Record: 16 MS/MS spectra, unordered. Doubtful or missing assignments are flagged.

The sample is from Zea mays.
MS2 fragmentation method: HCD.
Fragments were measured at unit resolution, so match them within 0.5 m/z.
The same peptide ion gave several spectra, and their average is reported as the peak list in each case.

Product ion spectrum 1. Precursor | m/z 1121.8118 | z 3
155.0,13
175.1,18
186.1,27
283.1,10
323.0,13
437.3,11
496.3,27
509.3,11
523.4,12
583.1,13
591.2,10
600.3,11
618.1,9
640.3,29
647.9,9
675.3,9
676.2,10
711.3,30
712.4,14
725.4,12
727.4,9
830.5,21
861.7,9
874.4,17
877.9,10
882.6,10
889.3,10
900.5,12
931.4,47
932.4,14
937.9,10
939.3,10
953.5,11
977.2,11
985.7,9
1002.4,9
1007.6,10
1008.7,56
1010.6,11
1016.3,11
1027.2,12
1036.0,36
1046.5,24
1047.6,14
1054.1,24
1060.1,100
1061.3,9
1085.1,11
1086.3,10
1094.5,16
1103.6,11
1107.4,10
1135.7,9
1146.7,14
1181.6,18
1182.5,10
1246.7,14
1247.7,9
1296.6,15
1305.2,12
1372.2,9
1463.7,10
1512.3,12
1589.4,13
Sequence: ANPGPPSSYGSGGYGPQ[Deamidated]GGSGFSDSYGYAGSPSHR (probable)
Calculated monoisotopic mass: 3362.4137 Da
Identified fragments: 175.1: y1, 186.1: b2, 283.1: b3, 437.3: b5, 496.3: y4, 640.3: y6, 711.3: y7, 712.4: y7 iso1, 874.4: y8, 931.4: y9, 932.4: y9 iso1, 1036.0: y21^2+, 1060.1: y33^3+, 1094.5: y10, 1135.7: b25^2+, 1146.7: y23^2+, 1181.6: y11, 1182.5: y11 iso1, 1296.6: y12, 1372.2: y28^2+

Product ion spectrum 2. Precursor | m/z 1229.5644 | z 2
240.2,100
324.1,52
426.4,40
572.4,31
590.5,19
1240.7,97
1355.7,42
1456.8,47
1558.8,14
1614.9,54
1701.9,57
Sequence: EQTLPSTSGTTDSSSGSASSQPAFK (probable)
Calculated monoisotopic mass: 2457.1143 Da
Identified fragments: 240.2: b2-H2O, 572.4: y5-H2O, 590.5: y5, 1240.7: y13, 1355.7: y14, 1456.8: y15, 1614.9: y17, 1701.9: y18

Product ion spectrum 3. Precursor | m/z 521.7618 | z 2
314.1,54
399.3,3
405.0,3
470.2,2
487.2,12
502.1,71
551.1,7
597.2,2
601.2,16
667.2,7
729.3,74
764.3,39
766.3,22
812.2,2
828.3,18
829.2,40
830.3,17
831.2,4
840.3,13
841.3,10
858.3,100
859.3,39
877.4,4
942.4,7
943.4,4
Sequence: ALEIDPDNR (probable)
Calculated monoisotopic mass: 1041.5091 Da
Identified fragments: 314.1: b3, 399.3: a4, 729.3: y6, 840.3: y7-H2O or a8, 858.3: y7, 859.3: y7 iso1

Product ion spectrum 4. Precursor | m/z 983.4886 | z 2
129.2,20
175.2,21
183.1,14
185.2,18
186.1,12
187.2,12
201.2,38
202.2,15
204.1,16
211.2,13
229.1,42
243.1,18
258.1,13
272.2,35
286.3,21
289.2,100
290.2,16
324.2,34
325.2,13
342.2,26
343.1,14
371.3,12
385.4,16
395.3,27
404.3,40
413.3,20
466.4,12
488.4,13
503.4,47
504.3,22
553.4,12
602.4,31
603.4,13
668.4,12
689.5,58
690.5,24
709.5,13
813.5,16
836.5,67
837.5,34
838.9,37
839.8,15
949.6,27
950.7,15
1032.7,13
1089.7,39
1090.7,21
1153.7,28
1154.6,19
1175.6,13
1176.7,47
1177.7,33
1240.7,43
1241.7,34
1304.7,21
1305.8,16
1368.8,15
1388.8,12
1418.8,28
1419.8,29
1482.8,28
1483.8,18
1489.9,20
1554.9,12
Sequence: EVLAANQSGM[Oxidation]IFSVVDNR (secure)
Calculated monoisotopic mass: 1964.9626 Da
Identified fragments: 175.2: y1, 201.2: a2, 211.2: b2-H2O, 229.1: b2, 272.2: y2-NH3, 289.2: y2, 324.2: b3-H2O, 342.2: b3, 385.4: a4, 395.3: b4-H2O, 404.3: y3, 413.3: b4, 466.4: b5-H2O, 503.4: y4, 602.4: y5, 603.4: y5 iso1, 689.5: y6, 690.5: y6 iso1, 709.5: b7-NH3, 813.5: b8, 836.5: y7, 837.5: y7 iso1, 949.6: y8, 950.7: y8 iso1, 1153.7: y10, 1154.6: y10 iso1, 1240.7: y11, 1241.7: y11 iso1, 1368.8: y12, 1482.8: y13, 1483.8: y13 iso1

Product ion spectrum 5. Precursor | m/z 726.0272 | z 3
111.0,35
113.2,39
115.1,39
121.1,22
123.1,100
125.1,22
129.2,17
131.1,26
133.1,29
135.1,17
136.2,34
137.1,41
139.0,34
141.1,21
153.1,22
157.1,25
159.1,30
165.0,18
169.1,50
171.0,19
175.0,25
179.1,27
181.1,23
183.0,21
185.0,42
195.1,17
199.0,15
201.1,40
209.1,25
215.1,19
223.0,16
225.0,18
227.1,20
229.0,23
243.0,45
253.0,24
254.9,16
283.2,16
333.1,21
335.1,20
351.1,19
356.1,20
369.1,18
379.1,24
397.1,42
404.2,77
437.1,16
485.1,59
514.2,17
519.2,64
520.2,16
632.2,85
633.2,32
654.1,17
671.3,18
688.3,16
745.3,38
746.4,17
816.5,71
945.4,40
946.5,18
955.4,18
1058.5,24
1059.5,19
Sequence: [Acetyl]-AAGNEWINGYLEAILDAGTR (secure)
Calculated monoisotopic mass: 2175.0596 Da
Identified fragments: 136.2: Y immonium, 157.1: y1-H2O or a2, 159.1: W immonium, 175.0: y1, 185.0: b2, 333.1: y3, 356.1: b4, 404.2: y4, 485.1: b5, 519.2: y5, 520.2: y5 iso1, 632.2: y6, 633.2: y6 iso1, 671.3: b6, 745.3: y7, 746.4: y7 iso1, 816.5: y8, 945.4: y9, 946.5: y9 iso1, 955.4: b9, 1058.5: y10, 1059.5: y10 iso1

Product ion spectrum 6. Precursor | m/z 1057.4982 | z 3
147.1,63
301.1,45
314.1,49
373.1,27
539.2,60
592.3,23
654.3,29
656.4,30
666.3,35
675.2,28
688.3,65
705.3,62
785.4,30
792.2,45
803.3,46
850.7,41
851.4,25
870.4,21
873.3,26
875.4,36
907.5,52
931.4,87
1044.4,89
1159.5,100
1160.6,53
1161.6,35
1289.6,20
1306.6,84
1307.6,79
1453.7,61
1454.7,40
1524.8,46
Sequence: EKGLEPSEFEDSVAQAFFDLENGNQELK (probable)
Calculated monoisotopic mass: 3169.4728 Da
Identified fragments: 147.1: y1, 539.2: b5-H2O, 654.3: b6, 675.2: b12^2+, 688.3: y6, 870.4: b8, 931.4: y8, 1044.4: y9, 1159.5: y10, 1160.6: y10 iso1, 1289.6: y11-NH3, 1306.6: y11, 1453.7: y12, 1454.7: y12 iso1, 1524.8: y13

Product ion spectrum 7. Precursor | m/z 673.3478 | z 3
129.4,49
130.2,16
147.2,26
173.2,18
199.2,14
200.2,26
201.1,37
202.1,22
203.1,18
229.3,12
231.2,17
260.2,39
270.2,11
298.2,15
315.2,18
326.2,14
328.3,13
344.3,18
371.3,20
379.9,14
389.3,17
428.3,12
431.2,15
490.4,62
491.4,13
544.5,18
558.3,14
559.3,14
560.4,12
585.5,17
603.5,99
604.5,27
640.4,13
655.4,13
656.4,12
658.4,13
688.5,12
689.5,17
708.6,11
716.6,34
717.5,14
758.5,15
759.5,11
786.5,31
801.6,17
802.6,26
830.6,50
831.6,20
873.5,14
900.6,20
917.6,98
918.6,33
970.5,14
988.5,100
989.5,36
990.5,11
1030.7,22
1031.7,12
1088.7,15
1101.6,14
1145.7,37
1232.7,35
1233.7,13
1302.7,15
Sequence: AKQDDDLSDLSNILTELK (secure)
Calculated monoisotopic mass: 2017.0215 Da
Identified fragments: 130.2: y1-NH3, 147.2: y1, 200.2: b2, 260.2: y2, 328.3: b3, 371.3: y3-H2O, 389.3: y3, 490.4: y4, 491.4: y4 iso1, 558.3: b5, 603.5: y5, 604.5: y5 iso1, 655.4: b6-H2O, 708.6: b13^2+, 716.6: y6, 717.5: y6 iso1, 786.5: b7, 830.6: y7, 831.6: y7 iso1, 873.5: b8, 900.6: y8-NH3, 917.6: y8, 918.6: y8 iso1, 970.5: b9-H2O, 988.5: b9, 989.5: b9 iso1, 1030.7: y9, 1031.7: y9 iso1, 1101.6: b10, 1145.7: y10, 1232.7: y11, 1233.7: y11 iso1, 1302.7: b12

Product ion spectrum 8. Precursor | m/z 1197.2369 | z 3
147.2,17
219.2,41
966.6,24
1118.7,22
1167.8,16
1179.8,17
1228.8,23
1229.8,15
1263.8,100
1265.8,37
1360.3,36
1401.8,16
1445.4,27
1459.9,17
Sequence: DMDLLDGLSSN[Deamidated]TSISGHENTTHPSITAFQSATLK (outside chance) / DMDLLDGLSSNTSISGHEN[Deamidated]TTHPSITAFQSATLK (outside chance)
Identified fragments (best match): 147.2: y1, 219.2: a2, 966.6: y9, 1263.8: y12

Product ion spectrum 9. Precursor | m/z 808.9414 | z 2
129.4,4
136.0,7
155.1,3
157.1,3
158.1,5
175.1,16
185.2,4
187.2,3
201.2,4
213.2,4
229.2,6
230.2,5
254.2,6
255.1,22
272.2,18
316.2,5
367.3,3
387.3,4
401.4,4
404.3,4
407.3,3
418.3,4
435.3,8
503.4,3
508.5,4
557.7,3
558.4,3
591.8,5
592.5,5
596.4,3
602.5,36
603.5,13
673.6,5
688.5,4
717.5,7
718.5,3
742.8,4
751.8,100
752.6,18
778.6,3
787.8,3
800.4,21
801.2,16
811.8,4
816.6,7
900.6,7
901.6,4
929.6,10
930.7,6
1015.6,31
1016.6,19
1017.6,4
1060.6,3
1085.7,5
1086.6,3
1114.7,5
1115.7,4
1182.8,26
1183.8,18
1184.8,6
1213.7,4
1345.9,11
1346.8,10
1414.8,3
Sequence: DRYPGVLVDVVASAR (secure)
Calculated monoisotopic mass: 1615.8682 Da
Identified fragments: 157.1: y1-H2O, 175.1: y1, 229.2: y2-NH3, 254.2: b2-H2O, 255.1: b2-NH3, 272.2: b2, 316.2: y3-NH3, 387.3: y4-NH3, 404.3: y4, 407.3: a3, 418.3: b3-NH3, 435.3: b3, 503.4: y5, 602.5: y6, 603.5: y6 iso1, 673.6: y13^2+, 688.5: b6, 717.5: y7, 718.5: y7 iso1, 751.8: y14^2+, 816.6: y8, 900.6: b8, 901.6: b8 iso1, 929.6: y9, 930.7: y9 iso1, 1015.6: b9, 1016.6: b9 iso1, 1085.7: y11, 1114.7: b10, 1115.7: b10 iso1, 1182.8: y12, 1183.8: y12 iso1, 1213.7: b11, 1345.9: y13, 1346.8: y13 iso1, 1414.8: a14

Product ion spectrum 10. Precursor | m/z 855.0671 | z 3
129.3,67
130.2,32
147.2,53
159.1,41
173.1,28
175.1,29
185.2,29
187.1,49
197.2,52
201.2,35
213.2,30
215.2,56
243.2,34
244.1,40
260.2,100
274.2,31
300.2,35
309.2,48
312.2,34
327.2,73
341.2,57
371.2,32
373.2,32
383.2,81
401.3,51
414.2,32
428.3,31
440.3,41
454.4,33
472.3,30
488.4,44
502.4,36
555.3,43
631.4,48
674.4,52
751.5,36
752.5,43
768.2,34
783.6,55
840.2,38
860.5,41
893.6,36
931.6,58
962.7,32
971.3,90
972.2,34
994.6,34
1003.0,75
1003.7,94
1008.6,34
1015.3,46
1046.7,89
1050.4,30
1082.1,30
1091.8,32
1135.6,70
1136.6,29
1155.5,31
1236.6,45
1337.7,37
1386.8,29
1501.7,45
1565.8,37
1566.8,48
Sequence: ADITASPTQLN[Deamidated]GTHM[Oxidation]DFDELEIK (secure)
Calculated monoisotopic mass: 2562.1796 Da
Identified fragments: 147.2: y1, 159.1: a2, 187.1: b2, 260.2: y2, 300.2: b3, 383.2: b4-H2O, 401.3: b4, 472.3: b5, 502.4: y4, 631.4: y5, 783.6: y13^2+, 840.2: y14^2+, 893.6: y7, 1003.0: y17^2+, 1008.6: y8, 1046.7: y18^2+, 1082.1: y19^2+, 1155.5: y9, 1565.8: y13

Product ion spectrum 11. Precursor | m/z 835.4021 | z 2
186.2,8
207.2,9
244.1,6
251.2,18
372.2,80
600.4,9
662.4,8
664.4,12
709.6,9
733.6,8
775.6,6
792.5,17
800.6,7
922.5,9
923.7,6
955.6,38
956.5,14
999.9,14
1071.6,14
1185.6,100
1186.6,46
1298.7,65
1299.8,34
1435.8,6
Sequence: AYHIDDYQTLFQR (secure)
Calculated monoisotopic mass: 1668.7896 Da
Identified fragments: 207.2: a2, 372.2: b3, 600.4: b5, 664.4: y5, 709.6: y11-H2O^2+, 775.6: y6-NH3, 792.5: y6, 955.6: y7, 956.5: y7 iso1, 1185.6: y9, 1186.6: y9 iso1, 1298.7: y10, 1299.8: y10 iso1, 1435.8: y11

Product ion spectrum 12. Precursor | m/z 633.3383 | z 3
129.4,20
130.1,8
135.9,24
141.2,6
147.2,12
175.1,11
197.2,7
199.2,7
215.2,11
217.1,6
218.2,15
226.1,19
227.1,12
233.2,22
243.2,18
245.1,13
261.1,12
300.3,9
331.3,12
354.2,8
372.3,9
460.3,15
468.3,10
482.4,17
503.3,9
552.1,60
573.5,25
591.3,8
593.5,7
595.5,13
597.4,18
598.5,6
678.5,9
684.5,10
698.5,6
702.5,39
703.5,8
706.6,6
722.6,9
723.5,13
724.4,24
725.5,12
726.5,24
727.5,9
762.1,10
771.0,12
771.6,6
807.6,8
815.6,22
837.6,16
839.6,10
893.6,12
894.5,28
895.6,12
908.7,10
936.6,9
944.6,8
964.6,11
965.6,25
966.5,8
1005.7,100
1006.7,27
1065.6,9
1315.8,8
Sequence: EDLPKIEEELELEIAK (secure)
Calculated monoisotopic mass: 1896.9932 Da
Identified fragments: 147.2: y1, 217.1: a2, 218.2: y2, 245.1: b2, 331.3: y3, 460.3: y4, 552.1: y14^3+, 573.5: y5, 678.5: b6-H2O, 684.5: y6-H2O, 702.5: y6, 703.5: y6 iso1, 722.6: y12^2+, 762.1: y13-H2O^2+, 771.0: y13^2+, 807.6: b7-H2O, 815.6: y7, 944.6: y8, 1065.6: b9-H2O, 1315.8: y11

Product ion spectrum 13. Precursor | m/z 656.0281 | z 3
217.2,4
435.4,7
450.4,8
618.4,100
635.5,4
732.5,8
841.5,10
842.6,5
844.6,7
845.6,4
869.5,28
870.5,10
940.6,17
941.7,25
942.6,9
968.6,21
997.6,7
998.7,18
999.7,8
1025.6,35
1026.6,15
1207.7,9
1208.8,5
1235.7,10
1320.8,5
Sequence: AYRPFYAVGPILPAGFAR (probable)
Calculated monoisotopic mass: 1965.0625 Da
Identified fragments: 217.2: b2-H2O, 435.4: b7^2+, 450.4: y4, 618.4: y6, 635.5: b5, 841.5: a7, 844.6: y8, 845.6: y8 iso1, 869.5: b7, 870.5: b7 iso1, 940.6: a8, 941.7: y9, 942.6: y9 iso1, 968.6: b8, 997.6: a9, 998.7: y10, 999.7: y10 iso1, 1025.6: b9, 1026.6: b9 iso1, 1207.7: a11, 1235.7: b11, 1320.8: a12

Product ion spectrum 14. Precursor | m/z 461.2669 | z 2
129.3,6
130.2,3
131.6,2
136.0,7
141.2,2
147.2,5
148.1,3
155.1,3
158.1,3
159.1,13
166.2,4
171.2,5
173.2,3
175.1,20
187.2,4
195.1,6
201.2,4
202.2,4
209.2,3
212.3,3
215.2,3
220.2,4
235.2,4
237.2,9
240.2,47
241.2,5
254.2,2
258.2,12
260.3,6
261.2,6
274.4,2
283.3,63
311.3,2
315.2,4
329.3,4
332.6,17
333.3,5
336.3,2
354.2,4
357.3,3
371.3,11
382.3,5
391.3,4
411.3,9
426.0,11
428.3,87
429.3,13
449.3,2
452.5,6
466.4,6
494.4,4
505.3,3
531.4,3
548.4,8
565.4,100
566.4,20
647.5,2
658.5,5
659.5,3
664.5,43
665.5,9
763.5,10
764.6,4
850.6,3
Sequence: ASVVHGPVR (secure)
Calculated monoisotopic mass: 920.5192 Da
Identified fragments: 141.2: b2-H2O, 158.1: y1-NH3, 159.1: b2, 175.1: y1, 240.2: b3-H2O, 258.2: b3, 283.3: y5^2+, 329.3: a4, 332.6: y6^2+, 354.2: y3-NH3, 357.3: b4, 371.3: y3, 411.3: y4-NH3, 426.0: y8^2+, 428.3: y4, 429.3: y4 iso1, 466.4: a5, 494.4: b5, 548.4: y5-NH3, 565.4: y5, 566.4: y5 iso1, 647.5: y6-NH3, 664.5: y6, 665.5: y6 iso1, 763.5: y7, 764.6: y7 iso1, 850.6: y8

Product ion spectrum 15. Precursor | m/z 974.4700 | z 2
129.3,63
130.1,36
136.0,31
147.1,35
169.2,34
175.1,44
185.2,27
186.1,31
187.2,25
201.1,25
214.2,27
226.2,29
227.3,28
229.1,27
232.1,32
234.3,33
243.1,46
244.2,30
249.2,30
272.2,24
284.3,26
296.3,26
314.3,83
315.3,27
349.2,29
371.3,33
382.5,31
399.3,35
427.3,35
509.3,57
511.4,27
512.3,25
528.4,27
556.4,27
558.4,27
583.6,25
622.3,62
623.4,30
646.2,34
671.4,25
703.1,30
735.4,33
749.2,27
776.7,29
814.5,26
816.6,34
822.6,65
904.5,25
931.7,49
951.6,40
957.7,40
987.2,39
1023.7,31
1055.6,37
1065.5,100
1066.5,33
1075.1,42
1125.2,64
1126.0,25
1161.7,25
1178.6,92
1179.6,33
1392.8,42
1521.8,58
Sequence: ANQLEDVINESILC[Carbamidomethyl]DSK (secure)
Calculated monoisotopic mass: 1946.9255 Da
Identified fragments: 147.1: y1, 169.2: b2-NH3, 186.1: b2, 234.3: y2, 296.3: b3-H2O, 314.3: b3, 349.2: y3, 399.3: a4, 427.3: b4, 509.3: y4, 528.4: a5, 556.4: b5, 622.3: y5, 623.4: y5 iso1, 671.4: b6, 735.4: y6, 822.6: y7, 951.6: y8, 1065.5: y9, 1066.5: y9 iso1, 1161.7: y10-NH3, 1178.6: y10, 1179.6: y10 iso1, 1392.8: y12, 1521.8: y13

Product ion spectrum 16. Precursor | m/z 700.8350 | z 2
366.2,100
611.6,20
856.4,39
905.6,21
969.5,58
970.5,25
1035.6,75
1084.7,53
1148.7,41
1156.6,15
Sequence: DHLGGM[Oxidation]NDLWVK (probable)
Calculated monoisotopic mass: 1399.6554 Da
Identified fragments: 366.2: b3, 856.4: b8, 969.5: b9, 970.5: b9 iso1, 1035.6: y9, 1148.7: y10